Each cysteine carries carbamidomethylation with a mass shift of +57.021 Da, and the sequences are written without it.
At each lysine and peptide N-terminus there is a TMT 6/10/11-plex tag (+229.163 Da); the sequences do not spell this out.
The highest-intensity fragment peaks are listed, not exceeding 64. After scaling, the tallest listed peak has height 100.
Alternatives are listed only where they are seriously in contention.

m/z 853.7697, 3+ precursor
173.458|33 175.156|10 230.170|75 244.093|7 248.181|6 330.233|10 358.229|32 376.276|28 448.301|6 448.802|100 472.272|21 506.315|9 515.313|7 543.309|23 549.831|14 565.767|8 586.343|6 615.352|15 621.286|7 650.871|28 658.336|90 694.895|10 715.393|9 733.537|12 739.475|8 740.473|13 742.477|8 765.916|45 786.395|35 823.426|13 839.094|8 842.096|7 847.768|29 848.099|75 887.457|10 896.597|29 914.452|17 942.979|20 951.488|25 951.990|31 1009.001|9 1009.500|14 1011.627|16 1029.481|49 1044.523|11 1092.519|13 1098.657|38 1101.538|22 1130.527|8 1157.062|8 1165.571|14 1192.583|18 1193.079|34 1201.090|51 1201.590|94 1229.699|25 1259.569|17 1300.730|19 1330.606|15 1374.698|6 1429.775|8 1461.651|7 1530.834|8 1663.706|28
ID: QNADQQDTEAMSDYKK - high, 99%
Mass error: -0.7 ppm
Backbone bonds with an ion: 15 of 15
Source protein: Mitochondria-eating protein (SPATA18, Q8TC71)
Protein positions: 216-231
Observed mass: 2558.287 Da
Residues whose order the peaks leave open: none
Matched peaks:
y3^2 448.802
b4 658.336
precursor-17^3 848.099
tag ion 230.170
b7 1029.481
y9^2 765.916
y5 1098.657
b5 786.395
b1 358.229
y12^2 iso1 951.990
precursor-18^3 847.768
y3 896.597
b13 1663.706
y1 376.276
y7^2 650.871
y6 1229.699
y12^2 951.488
b3 543.309
y15^2 1101.538
b2 472.272
y12-17^2 942.979
y7 1300.730
b6 914.452
b9 1259.569
y4 1011.627
y6^2 615.352
b10 1330.606
y13^2 iso1 1009.500
y5^2 549.831
b15^2 1092.519
y10^2 823.426
y2 733.537
y14^2 1044.523
a1 330.233
y11^2 887.457
y13^2 1009.001
y4^2 506.315
y8^2 715.393
b8 1130.527
y8 1429.775
y9 1530.834
a3 515.313
b11 1461.651
internal-DQ 244.093

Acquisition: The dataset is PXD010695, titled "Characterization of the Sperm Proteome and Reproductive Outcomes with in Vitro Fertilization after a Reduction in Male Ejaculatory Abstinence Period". The sample comes from Homo sapiens. Conditions of this sample: material: sperm from semen; clinical group: normal. Protease: trypsin. Instrument: Orbitrap Fusion, HCD.